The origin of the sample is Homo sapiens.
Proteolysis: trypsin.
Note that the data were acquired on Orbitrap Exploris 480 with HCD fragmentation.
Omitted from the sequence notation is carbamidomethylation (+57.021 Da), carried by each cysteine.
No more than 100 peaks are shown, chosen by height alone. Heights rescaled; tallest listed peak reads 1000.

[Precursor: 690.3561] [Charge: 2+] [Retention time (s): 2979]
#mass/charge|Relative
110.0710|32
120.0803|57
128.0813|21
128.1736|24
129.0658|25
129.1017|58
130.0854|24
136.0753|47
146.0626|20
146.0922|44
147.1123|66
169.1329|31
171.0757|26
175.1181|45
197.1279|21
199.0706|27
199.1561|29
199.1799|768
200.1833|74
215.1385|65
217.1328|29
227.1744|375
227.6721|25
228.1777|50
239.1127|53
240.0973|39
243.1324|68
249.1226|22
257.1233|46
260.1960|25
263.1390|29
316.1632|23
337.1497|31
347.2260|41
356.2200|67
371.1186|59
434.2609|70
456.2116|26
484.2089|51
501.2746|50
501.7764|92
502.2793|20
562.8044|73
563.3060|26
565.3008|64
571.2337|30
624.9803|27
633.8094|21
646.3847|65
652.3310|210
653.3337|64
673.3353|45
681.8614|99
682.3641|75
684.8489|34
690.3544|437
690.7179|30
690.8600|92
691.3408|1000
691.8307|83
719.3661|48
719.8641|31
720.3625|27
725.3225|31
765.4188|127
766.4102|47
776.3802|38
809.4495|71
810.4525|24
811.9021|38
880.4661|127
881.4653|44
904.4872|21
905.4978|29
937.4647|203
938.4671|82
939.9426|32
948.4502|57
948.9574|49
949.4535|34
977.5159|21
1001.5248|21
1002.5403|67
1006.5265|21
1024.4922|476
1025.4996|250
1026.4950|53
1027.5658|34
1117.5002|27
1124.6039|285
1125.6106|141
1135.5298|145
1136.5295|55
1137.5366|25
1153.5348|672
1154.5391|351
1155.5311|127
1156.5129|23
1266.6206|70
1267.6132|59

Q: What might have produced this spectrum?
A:
1. LLESGDLSMSSIK - 99%

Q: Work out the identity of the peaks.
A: 129.10 (y1-H2O) | 130.09 (y1-NH3) | 147.11 (y1) | 199.18 (a2) | 200.18 (a2 M+1) | 215.14 (LE-CO internal) | 227.17 (b2) | 228.18 (b2 M+1) | 243.13 (LE internal) | 260.20 (y2) | 347.23 (y3) | 356.22 (b3) | 434.26 (y4) | 565.30 (y5) | 633.81 (y12^2) | 652.33 (y6) | 653.33 (y6 M+1) | 690.35 (precursor^2) | 690.86 (precursor^2 M+1) | 765.42 (y7) | 937.46 (y9) | 938.47 (y9 M+1) | 1024.49 (y10) | 1025.50 (y10 M+1) | 1026.50 (y10 M+2) | 1135.53 (y11-H2O) | 1136.53 (y11-H2O M+1) | 1137.54 (y11-H2O M+2) | 1153.53 (y11) | 1154.54 (y11 M+1) | 1266.62 (y12) | 1267.61 (y12 M+1)

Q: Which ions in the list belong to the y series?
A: y1, y2, y3, y4, y5, y6, y7, y9, y10, y11 and y12.